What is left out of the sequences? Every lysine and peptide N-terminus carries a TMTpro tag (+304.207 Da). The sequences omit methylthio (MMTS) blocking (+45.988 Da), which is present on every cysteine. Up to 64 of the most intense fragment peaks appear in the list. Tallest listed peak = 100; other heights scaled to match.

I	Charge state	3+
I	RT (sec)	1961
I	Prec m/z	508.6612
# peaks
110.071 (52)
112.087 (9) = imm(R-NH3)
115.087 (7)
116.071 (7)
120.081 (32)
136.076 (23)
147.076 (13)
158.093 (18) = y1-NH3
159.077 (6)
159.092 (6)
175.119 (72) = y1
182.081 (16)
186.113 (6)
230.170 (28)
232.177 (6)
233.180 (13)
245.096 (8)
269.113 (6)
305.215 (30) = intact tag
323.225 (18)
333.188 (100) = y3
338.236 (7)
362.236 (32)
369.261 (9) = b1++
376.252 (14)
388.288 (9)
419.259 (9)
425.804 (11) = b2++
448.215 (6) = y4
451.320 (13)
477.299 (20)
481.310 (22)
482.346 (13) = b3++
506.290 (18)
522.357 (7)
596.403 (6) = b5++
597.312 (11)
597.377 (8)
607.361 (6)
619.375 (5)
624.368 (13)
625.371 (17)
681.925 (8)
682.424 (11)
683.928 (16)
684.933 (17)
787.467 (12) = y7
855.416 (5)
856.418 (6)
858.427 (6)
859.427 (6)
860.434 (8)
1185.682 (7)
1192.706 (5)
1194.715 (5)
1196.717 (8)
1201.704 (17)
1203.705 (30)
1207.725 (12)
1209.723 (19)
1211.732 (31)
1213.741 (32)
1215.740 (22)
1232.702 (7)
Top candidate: KLILDSAR
Chance of being right: 99%
Modified residues: only the fixed ones
Formula: C56[13C]14H124N14[15N]4O18
Share of listed intensity explained: 28%
Backbone bonds with an ion: 6 of 7
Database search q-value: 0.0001
From protein: Transketolase (TKT, P29401)
Protein positions: 543-550
Protein's organism: Homo sapiens
Stretches of unproven order: S6-A7

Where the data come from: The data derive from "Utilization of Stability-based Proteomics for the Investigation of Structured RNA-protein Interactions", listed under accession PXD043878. Sample organism: Homo sapiens. Sample details: strain: LNCaP; material: nuclear lysate. The enzyme used for digestion was trypsin. Spectra from Orbitrap Exploris 480, fragmentation method HCD.